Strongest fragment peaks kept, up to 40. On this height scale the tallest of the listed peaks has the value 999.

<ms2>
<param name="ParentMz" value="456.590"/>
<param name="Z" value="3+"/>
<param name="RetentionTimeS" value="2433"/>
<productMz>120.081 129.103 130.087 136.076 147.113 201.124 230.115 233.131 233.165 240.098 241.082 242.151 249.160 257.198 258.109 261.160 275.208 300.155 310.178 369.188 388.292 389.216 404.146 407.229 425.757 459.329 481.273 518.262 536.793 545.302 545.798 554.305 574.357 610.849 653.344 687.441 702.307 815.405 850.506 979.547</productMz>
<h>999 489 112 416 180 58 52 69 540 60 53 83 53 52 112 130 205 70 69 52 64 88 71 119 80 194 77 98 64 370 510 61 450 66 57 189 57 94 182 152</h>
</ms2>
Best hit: FLQEYLDAIKK
Confidence: confident
Chemical formula: C65H102N14O18
Calculated mass: 1366.7497 Da
Intensity explained: 88%
Cleavages seen: 10 of 10
Precursor neutral mass: 1366.748 Da
Order not shown by the fragments: none
Fragment ions: 120.081 [imm. F], 129.103 [y1-H2O+], 130.087 [y1-NH3+], 136.076 [imm. Y], 147.113 [y1+], 230.115 [internal QE-CO], 233.165 [a2+], 240.098 [internal QE-H2O], 242.151 [internal LQ], 257.198 [y2-H2O+], 258.109 [internal QE], 261.160 [b2+], 275.208 [y2+], 300.155 [internal LDA], 388.292 [y3+], 389.216 [b3+], 425.757 [y7++], 459.329 [y4+], 481.273 [y8-H2O++], 518.262 [b4+], 545.302 [y9-H2O++], 545.798 [y9-NH3++], 554.305 [y9++], 574.357 [y5+], 610.849 [y10++], 687.441 [y6+], 850.506 [y7+], 979.547 [y8+]

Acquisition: Organism: Homo sapiens. The method of fragmentation was HCD.